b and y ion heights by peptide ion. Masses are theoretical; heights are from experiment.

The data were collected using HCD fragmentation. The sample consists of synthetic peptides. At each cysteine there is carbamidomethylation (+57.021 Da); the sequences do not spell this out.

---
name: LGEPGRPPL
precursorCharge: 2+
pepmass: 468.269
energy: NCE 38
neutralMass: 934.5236
productMz: [171.113, 229.155, 300.155, 318.695, 326.207, 482.309, 539.330, 610.331, 636.383, 765.425, 804.436, 822.447]
y: [290, 140, 30, 240, 360, 30, 300, 10, 1000, 30, 30, 270]
ion: ["b2", "y2", "b3", "y6++", "y3", "y4", "y5", "b6", "y6", "y7", "b8", "y8"]

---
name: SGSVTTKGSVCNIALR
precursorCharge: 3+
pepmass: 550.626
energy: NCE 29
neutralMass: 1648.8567
productMz: [145.061, 175.119, 232.093, 288.203, 331.161, 359.240, 373.703, 423.237, 432.209, 472.324, 559.311, 586.367, 609.835, 660.359, 661.352, 709.893, 718.373, 746.398, 753.409, 781.920, 805.405, 845.466, 904.473, 932.498, 989.520, 1117.615, 1178.547]
y: [150, 60, 190, 50, 20, 360, 50, 10, 20, 140, 210, 250, 220, 1000, 120, 280, 20, 290, 250, 110, 60, 50, 40, 60, 290, 40, 30]
ion: ["b2", "y1", "b3", "y2", "b4", "y3", "y6++", "y7++", "b5", "y4", "y10++", "y5", "y11++", "y12++", "b7", "y13++", "b8", "y6", "y14++", "y15++", "b9", "y7", "b10", "y8", "y9", "y10", "b12"]

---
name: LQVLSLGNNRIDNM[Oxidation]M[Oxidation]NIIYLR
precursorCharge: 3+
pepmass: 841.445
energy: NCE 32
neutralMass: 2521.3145
productMz: [175.119, 242.150, 288.203, 341.218, 451.266, 454.302, 541.334, 564.350, 677.434, 791.477, 849.427, 906.448, 934.959, 938.513, 991.501, 1035.017, 1091.559, 1141.093, 1199.591]
y: [100, 1000, 30, 340, 50, 20, 20, 60, 20, 30, 20, 20, 130, 20, 60, 160, 130, 130, 20]
ion: ["y1", "b2", "y2", "b3", "y3", "b4", "b5", "y4", "y5", "y6", "y13++", "y14++", "y15++", "y7", "y16++", "y17++", "y18++", "y19++", "y9"]

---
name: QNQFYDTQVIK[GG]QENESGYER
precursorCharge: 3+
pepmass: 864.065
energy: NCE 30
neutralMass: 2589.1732
productMz: [175.119, 243.109, 304.162, 467.225, 518.236, 524.246, 556.236, 611.278, 677.305, 681.299, 733.847, 740.321, 783.381, 796.326, 847.411, 854.364, 897.374, 897.934, 955.448, 983.406, 1025.432, 1036.980, 1110.514, 1111.465, 1124.501, 1174.543, 1237.585, 1353.603, 1466.687, 1565.755]
y: [180, 370, 80, 50, 70, 190, 30, 460, 530, 70, 280, 230, 90, 80, 60, 600, 50, 80, 150, 730, 90, 150, 90, 1000, 60, 50, 70, 610, 280, 70]
ion: ["y1", "b2", "y2", "y3", "b4", "y4", "y9++", "y5", "y10++", "b5", "y11++", "y6", "y12++", "b6", "y13++", "y7", "b7", "y14++", "y15++", "y8", "b8", "y16++", "y17++", "y9", "b9", "y18++", "b10", "y10", "y11", "y12"]

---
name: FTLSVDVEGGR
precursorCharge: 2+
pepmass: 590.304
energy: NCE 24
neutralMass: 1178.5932
productMz: [175.119, 232.140, 249.123, 289.162, 362.207, 366.188, 418.204, 449.239, 466.246, 516.770, 517.273, 548.308, 632.300, 663.335, 731.368, 818.400, 931.484, 1032.532]
y: [10, 10, 510, 100, 40, 30, 140, 120, 270, 60, 150, 30, 710, 40, 430, 1000, 820, 100]
ion: ["y1", "y2", "b2", "y3", "b3", "y7++", "y4", "b4", "y9++", "y10++", "y5", "b5", "y6", "b6", "y7", "y8", "y9", "y10"]